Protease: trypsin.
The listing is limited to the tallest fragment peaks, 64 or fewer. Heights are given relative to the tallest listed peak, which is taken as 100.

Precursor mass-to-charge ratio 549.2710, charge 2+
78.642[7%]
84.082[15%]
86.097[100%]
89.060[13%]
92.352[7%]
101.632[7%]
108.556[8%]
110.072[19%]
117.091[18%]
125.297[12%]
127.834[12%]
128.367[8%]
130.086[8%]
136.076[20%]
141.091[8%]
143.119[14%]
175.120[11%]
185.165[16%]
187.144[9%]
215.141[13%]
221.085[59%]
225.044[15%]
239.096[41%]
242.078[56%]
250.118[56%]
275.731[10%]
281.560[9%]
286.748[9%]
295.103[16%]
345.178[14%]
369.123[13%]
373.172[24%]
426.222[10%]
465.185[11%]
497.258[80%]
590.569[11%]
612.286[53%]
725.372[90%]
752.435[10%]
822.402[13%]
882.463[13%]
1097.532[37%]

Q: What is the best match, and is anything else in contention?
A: DSGILDAHNR
Chance of being right: 99%

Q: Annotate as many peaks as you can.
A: 86.097 is imm L/I | 110.072 is imm H | 175.120 is y1 | 242.078 is b3-H2O | 345.178 is a4 | 373.172 is b4 | 426.222 is y3 | 497.258 is y4 | 612.286 is y5 | 725.372 is y6 | 1097.532 is prec